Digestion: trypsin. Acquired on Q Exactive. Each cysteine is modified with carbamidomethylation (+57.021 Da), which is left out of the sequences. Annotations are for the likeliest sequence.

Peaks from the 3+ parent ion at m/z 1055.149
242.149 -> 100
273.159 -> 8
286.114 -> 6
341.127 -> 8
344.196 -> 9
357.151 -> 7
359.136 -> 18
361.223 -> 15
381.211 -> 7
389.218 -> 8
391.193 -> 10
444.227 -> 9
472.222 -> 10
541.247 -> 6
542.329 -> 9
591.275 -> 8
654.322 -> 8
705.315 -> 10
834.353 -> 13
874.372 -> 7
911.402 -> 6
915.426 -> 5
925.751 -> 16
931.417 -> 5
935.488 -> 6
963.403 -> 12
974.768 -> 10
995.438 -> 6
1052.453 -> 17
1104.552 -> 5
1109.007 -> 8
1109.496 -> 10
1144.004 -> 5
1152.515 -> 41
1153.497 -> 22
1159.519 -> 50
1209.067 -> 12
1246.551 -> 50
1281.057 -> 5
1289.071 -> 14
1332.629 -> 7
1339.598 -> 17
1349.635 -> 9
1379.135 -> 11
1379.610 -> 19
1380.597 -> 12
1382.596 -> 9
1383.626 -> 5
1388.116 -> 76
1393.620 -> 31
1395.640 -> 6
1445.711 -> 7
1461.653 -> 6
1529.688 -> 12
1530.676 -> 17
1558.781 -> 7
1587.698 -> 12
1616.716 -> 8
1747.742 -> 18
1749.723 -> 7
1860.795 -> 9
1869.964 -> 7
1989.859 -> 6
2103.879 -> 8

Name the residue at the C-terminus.
R = arginine.

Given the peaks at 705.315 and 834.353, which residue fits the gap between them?
Spacing 129.038 -> glutamate (E), residue mass 129.043.

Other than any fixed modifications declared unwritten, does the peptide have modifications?
None to report.

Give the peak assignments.
391.193: y3, 591.275: y5, 705.315: y6, 834.353: y7, 963.403: y8, 1159.519: y10, 1246.551: y11, 1393.620: y12, 1530.676: y13, 1587.698: y14, 1747.742: y15, 874.372: y15 2+, 1860.795: y16, 1989.859: y17, 995.438: y17 2+, 2103.879: y18, 1052.453: y18 2+, 1109.007: y19 2+, 1152.515: y20 2+, 1209.067: y21 2+, 1289.071: y22 2+, 1339.598: y23 2+, 1388.116: y24 2+, 1461.653: y25 2+, 974.768: y25 3+, 242.149: b3, 389.218: b4, 1144.004: y20-NH3 2+, 1379.610: y24-NH3 2+, 361.223: a4, 341.127: int. PTC-H2O, 359.136: int. PTC, 472.222: int. PTCI

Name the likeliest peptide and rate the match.
  GIAFPTCISINEICGHFSPVEENAETDR (firm)